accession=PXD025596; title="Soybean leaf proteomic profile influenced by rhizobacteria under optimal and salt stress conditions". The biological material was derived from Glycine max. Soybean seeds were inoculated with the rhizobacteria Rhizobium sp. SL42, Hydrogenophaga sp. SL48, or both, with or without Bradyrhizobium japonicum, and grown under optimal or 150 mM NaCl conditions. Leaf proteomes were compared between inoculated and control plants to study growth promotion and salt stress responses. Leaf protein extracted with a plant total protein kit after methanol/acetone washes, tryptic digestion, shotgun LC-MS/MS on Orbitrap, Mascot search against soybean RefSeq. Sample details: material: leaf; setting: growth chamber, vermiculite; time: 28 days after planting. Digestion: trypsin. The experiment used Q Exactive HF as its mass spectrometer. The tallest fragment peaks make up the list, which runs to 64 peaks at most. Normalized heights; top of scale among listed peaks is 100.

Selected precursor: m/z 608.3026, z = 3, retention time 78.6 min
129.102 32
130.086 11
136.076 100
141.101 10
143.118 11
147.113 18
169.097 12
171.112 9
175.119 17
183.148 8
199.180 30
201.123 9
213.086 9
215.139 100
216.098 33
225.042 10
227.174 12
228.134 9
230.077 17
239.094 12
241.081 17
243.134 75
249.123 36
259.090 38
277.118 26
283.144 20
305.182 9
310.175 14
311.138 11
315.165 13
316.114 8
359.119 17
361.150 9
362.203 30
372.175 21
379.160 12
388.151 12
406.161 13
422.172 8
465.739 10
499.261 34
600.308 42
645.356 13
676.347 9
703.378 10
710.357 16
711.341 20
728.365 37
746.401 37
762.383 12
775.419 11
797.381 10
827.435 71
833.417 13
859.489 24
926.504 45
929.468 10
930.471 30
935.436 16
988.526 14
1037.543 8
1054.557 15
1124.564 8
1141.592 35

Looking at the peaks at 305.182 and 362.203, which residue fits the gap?
The separation is 57.021, consistent with glycine (G) at residue mass 57.021.

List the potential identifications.
IEEFYSQVVQTHGSAK (0.99)

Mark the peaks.
129.10: y1-H2O+, 130.09: y1-NH3+, 136.08: immonium Y, 147.11: y1+, 201.12: y2-NH3+, 215.14: a2+, 216.10: internal-SQ, 228.13: internal-QV, 241.08: internal-EE-H2O, 243.13: b2+, 249.12: internal-EF-CO, 259.09: internal-EE, 277.12: internal-EF, 283.14: internal-FY-CO, 305.18: y3+, 311.14: internal-FY, 315.17: internal-SQV, 361.15: internal-YSQ-H2O, 362.20: y4+, 372.18: b3+, 379.16: internal-YSQ, 388.15: internal-EEF-H2O, 406.16: internal-EEF, 499.26: y5+, 600.31: y6+, 710.36: y7-H2O+, 711.34: y7-NH3+, 728.37: y7+, 827.44: y8+, 926.50: y9+, 1037.54: y10-NH3+, 1054.56: y10+, 1124.56: y11-NH3+, 1141.59: y11+

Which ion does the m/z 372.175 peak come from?
Assignment for m/z 372.175: b3+, i.e. the first 3 residues (IEE), charge 1+.

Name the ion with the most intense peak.
The ion immonium Y gives the peak at m/z 136.076; it corresponds to the immonium ion of tyrosine.